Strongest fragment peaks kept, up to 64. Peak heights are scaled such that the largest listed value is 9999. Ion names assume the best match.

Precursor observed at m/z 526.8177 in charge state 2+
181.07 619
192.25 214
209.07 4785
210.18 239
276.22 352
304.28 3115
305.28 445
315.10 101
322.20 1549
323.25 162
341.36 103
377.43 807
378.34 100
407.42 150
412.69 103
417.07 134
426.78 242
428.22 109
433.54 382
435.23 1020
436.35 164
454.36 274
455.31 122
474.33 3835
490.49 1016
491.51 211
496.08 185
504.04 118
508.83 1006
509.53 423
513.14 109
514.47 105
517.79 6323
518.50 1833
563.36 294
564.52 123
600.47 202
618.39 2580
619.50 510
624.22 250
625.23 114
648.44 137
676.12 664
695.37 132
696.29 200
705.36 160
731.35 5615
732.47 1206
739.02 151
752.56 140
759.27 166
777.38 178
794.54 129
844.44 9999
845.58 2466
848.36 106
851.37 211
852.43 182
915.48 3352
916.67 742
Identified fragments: 276.22 -> y2 +TR | 377.43 -> y3 +T | 490.49 -> y4 +I | 618.39 -> y5 +Q | 731.35 -> y6 +L | 844.44 -> y7 +L | 915.48 -> y8 +A | 209.07 -> b2 +HA | 322.20 -> b3 +L | 435.23 -> b4 +L | 563.36 -> b5 +Q | 600.47 -> y5-H2O | 304.28 -> b3-H2O | 181.07 -> a2 | 517.79 -> parent-H2O^2 | 378.34 -> y3 13C | 436.35 -> b4 13C | 491.51 -> y4 13C | 564.52 -> b5 13C | 619.50 -> y5 13C | 732.47 -> y6 13C | 845.58 -> y7 13C | 916.67 -> y8 13C
Suggested sequence: HALLQITTR (prob. 99%)
PTMs: none
Theoretical neutral mass: 1051.6138 Da
Intensity explained: 78%
Residues whose order the peaks leave open: T8-R9

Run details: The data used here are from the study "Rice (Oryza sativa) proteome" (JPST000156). The sample comes from Oryza sativa. The digesting enzyme was trypsin. Data acquired on LTQ Orbitrap. Low-resolution MS/MS; allow 0.5 m/z on fragment masses.